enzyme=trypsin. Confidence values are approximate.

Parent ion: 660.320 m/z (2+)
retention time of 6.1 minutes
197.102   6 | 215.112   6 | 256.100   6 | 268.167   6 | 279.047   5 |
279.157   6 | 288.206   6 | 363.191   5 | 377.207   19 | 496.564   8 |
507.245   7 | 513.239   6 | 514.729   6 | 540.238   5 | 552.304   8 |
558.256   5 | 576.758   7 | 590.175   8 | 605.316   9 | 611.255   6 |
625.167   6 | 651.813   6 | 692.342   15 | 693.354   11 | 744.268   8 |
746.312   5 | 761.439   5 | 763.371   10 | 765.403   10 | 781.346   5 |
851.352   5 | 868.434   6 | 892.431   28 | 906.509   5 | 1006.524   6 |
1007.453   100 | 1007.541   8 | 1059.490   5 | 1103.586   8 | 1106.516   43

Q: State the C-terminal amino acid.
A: That is lysine (K).

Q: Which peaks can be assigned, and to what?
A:
y3 377.207
b5-NH3 540.238
y5 605.316
precursor-NH3²⁺ 651.813
y6 692.342
y7 763.371
y8 892.431
y9 1007.453
y10 1106.516

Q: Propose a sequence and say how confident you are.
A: VNVDEASEVTEK (confident, 99%)

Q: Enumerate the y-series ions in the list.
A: y3, y5, y6, y7, y8, y9 and y10.

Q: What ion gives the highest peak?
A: m/z 1007.453 = y9; the last 9 residues (DEASEVTEK), charge 1+.